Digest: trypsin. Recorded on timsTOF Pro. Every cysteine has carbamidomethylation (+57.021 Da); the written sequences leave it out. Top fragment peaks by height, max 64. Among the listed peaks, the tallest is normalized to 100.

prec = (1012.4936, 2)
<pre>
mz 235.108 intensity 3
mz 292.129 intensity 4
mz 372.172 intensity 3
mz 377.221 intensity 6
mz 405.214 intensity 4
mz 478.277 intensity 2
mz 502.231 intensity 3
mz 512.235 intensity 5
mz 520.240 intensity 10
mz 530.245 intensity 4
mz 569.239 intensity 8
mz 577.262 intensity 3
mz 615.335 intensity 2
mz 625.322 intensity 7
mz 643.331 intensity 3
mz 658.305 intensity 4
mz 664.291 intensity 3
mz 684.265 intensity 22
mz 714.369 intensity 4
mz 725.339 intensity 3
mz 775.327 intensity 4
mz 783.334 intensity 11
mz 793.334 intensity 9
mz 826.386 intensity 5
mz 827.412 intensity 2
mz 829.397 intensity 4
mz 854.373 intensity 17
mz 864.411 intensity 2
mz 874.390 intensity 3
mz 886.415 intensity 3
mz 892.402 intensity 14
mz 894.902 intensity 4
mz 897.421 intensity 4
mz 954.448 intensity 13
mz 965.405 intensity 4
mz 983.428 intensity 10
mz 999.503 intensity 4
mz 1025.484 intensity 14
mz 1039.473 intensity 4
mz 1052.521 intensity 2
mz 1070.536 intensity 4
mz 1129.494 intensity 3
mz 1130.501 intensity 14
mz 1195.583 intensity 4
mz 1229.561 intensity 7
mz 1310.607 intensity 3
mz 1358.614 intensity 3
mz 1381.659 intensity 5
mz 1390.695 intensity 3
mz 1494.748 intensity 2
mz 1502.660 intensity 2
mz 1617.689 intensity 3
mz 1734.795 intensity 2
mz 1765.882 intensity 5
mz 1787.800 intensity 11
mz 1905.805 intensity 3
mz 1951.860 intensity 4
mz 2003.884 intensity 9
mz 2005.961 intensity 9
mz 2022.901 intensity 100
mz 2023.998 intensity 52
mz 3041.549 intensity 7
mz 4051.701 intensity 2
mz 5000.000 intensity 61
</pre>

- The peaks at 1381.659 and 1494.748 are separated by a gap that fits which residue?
  The gap is 113.089, which matches leucine or isoleucine (L/I), residue mass 113.084.

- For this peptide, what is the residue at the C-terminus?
  Arginine, written R.

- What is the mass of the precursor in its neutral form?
  Using (m/z − 1.00728) × 2, the mass is 2022.973 Da.

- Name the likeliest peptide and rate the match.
  1. EEIGTLADGLAGATSCVFGR	confident

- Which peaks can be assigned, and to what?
  y10 at 1025.484, y9 at 954.448, b6-H2O at 625.322, y14 at 1381.659, y7 at 826.386, y18 at 1765.882, b5-H2O at 512.235, b10 at 999.503, y12 at 1195.583, b11 at 1070.536, y8 at 897.421, b7 at 714.369, b5 at 530.245, b8 at 829.397, y13 at 1310.607, b6 at 643.331, b9 at 886.415, b3 at 372.172, y6 at 725.339, a6 at 615.335, y4 at 478.277, b11-H2O at 1052.521, y15 at 1494.748
Further peaks fit a co-eluting peptide: AYGLDGSEVFQAVDCFDK, 2+, precursor 1010.95. Ions: b2 at 235.108, b3 at 292.129, b4 at 405.214, b5 at 520.240, y4 at 569.239, b6 at 577.262, b7 at 664.291, y5 at 684.265, y6 at 783.334, b8 at 793.334, y7 at 854.373, b9 at 892.402, b10 at 1039.473, y9 at 1129.494